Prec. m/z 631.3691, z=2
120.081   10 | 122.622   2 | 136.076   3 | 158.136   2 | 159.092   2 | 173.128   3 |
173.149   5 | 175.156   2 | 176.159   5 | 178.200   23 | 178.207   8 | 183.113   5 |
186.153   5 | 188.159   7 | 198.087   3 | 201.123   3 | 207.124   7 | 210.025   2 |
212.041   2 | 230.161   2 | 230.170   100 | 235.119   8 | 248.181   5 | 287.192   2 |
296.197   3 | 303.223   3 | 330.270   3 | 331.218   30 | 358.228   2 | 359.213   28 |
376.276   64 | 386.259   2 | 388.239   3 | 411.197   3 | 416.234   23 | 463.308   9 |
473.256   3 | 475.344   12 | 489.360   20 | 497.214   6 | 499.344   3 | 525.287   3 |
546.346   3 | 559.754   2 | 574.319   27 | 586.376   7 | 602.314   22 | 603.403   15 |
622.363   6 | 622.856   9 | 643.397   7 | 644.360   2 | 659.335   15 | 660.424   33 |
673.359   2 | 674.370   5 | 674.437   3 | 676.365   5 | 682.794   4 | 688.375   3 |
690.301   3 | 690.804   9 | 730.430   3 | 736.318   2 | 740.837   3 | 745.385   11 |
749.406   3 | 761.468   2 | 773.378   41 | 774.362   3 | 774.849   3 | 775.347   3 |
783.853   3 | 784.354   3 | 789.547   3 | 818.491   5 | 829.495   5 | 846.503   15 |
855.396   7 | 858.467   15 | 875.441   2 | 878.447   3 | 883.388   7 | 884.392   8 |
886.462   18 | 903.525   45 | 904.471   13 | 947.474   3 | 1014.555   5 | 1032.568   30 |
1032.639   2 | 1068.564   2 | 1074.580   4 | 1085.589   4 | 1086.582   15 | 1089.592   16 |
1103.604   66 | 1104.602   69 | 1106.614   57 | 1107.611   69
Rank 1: [+229.1629]-EGWGNLK[+229.1629] (very strong, 99%)
PTMs: a TMT 6/10/11-plex tag on the N-terminus and a TMT 6/10/11-plex tag on K7 | Mass error: +0.3 ppm | Share of listed intensity explained: 47% | From protein: Acyl-coenzyme A synthetase ACSM3, mitochondrial (Acsm3, Q3UNX5) | Location: 197-203 | Protein's organism: Mus musculus | Measured neutral mass: 1260.724 Da | Order taken from the database: none
Peak annotations:
ion	m/z
y1 +K[+229.1629]	376.276
y2 +L	489.360
y3 +N	603.403
y4 +G	660.424
y5 +W	846.503
y6 +G	903.525
b1 +[+229.1629]-E	359.213
b2 +G	416.234
b3 +W	602.314
b4 +G	659.335
b5 +N	773.378
b6 +L	886.462
y3-NH3	586.376
y4-NH3	643.397
a1	331.218
a2	388.239
a3	574.319
a5	745.385
a6	858.467
precursor-H2O 2+	622.363
precursor-NH3 2+	622.856
imm(W)	159.092
whole tag	230.170

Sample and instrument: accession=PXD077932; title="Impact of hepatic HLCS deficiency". This one is from Mus musculus. Conditions of this sample: run type: fraction series; material: liver; genotype: Hlcs floxed; time: 24 h fasted; tmt mix: eGFP-injected control and iCre-injected Hlcs liver knockout; fraction: 6. The digestion used trypsin. Instrument and fragmentation method: Orbitrap Fusion Lumos, HCD.